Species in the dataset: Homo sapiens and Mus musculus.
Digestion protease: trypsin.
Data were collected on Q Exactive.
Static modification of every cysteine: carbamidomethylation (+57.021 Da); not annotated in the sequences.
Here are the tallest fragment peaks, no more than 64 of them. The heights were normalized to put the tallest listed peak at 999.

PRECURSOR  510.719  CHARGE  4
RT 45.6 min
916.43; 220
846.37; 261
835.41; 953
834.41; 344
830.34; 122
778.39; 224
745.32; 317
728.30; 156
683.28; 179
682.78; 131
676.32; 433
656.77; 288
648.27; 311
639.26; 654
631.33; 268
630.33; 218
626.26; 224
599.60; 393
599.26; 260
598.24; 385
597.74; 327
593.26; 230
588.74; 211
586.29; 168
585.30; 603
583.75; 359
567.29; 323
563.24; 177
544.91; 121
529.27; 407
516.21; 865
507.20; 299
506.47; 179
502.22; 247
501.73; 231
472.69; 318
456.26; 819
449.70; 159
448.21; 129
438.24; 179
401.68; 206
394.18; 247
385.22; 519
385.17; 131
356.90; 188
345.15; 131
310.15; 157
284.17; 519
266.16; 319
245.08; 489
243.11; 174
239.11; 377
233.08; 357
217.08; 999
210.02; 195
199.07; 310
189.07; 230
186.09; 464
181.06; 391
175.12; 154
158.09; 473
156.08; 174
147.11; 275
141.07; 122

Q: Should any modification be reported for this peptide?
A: No, none.

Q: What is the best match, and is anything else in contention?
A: DEYERHNSYTCEATHK
Match probability: 99%

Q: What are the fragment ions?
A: 147.11 [y1] | 284.17 [y2] | 385.22 [y3] | 456.26 [y4] | 585.30 [y5] | 745.32 [y6] | 846.37 [y7] | 544.91 [y13(3+)] | 599.26 [y14(3+)] | 449.70 [y14(4+)] | 245.08 [b2] | 830.34 [b6] | 472.69 [b7(2+)] | 516.21 [b8(2+)] | 597.74 [b9(2+)] | 648.27 [b10(2+)] | 266.16 [y2-H2O] | 438.24 [y4-H2O] | 567.29 [y5-H2O] | 507.20 [b8-H2O(2+)] | 588.74 [b9-H2O(2+)] | 639.26 [b10-H2O(2+)] | 217.08 [a2] | 506.47 [prec-NH3(4+)] | 239.11 [int. TH] | 310.15 [int. ATH] | 599.60 [y14(3+) M+1]